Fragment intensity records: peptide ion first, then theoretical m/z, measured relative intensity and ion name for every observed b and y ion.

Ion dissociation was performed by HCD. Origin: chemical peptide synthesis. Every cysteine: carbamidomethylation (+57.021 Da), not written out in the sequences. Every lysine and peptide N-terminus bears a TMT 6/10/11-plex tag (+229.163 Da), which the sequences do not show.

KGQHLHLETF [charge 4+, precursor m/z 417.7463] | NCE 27
166.086 569 y1
267.134 130 y2
303.861 20 b4^3+
341.555 30 b5^3+
386.758 60 b3^2+
387.242 829 b6^3+
424.936 350 b7^3+
455.287 380 b4^2+
467.950 999 b8^3+
501.633 340 b9^3+
511.829 529 b5^2+
580.359 340 b6^2+
636.901 20 b7^2+
701.422 20 b8^2+

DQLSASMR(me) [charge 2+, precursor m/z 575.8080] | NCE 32
189.135 999 y1
320.175 40 y2
345.197 320 b1
407.207 30 y3
473.256 170 b2
478.244 40 y4
565.276 130 y5
586.340 140 b3
673.372 100 b4
678.360 80 y6
744.409 110 b5
806.419 200 y7
831.441 250 b6
962.481 170 b7

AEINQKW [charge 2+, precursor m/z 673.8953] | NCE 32
301.207 320 b1
430.250 519 b2
543.334 320 b3
562.355 310 y2
571.850 999 b6^2+
657.377 230 b4
785.435 190 b5
804.457 290 y4
917.541 270 y5
1046.583 220 y6

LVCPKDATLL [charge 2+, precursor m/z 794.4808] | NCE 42
245.186 20 y2
343.254 999 b1
442.323 490 b2
528.836 50 b5^2+
586.349 689 b6^2+
602.353 360 b3
621.868 150 b7^2+
672.391 130 b8^2+
699.406 20 b4
728.934 20 b9^2+
889.556 20 y6
986.608 190 y7
1146.639 80 y8
1171.691 20 b6
1245.707 30 y9

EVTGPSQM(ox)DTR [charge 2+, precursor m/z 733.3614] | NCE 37
175.119 130 y1
276.167 999 y2
359.213 300 b1
391.194 30 y3
458.281 220 b2
559.329 200 b3
616.350 200 b4
713.403 20 b5
800.435 90 b6
907.394 20 y8
928.494 100 b7
1008.441 30 y9
1107.510 20 y10
1190.556 60 b9
1291.604 10 b10

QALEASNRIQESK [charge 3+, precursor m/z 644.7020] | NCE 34
358.229 999 b1
376.276 450 y1
429.266 919 b2
463.308 729 y2
542.350 689 b3
550.307 110 b8^2+
552.322 80 y7^2+
592.350 579 y3
595.838 50 y8^2+
631.357 400 y9^2+
671.393 919 b4
695.878 80 y10^2+
720.409 549 y4
735.399 80 b11^2+
742.430 460 b5
752.420 130 y11^2+
787.939 370 y12^2+
829.462 190 b6
833.493 360 y5
943.505 190 b7
1574.870 90 y12

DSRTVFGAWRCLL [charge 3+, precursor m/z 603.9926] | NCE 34
294.669 200 b3^2+
345.197 733 b1
468.261 67 b6^2+
496.772 67 b7^2+
532.290 333 b8^2+
625.330 200 b9^2+
703.381 67 b10^2+
733.390 999 y12^2+
747.397 67 y5
818.434 133 y6
875.456 333 y7
1022.524 333 y8
1121.592 67 y9

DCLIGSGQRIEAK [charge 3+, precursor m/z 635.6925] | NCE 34
345.197 666 b1
376.276 999 y1
447.313 999 y2
505.228 333 b2
576.355 999 y3
587.841 333 y9^2+
608.819 666 b9^2+
618.312 999 b3
644.383 333 y10^2+
689.440 666 y4
729.882 333 b11^2+
731.396 666 b4
780.940 999 y12^2+

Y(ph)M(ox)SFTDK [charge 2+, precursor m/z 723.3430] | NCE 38
376.276 999 y1
473.200 270 b1
491.303 170 y2
592.350 120 y3
620.235 20 b2
739.419 110 y4
826.451 90 y5
973.486 10 y6
1070.410 50 b6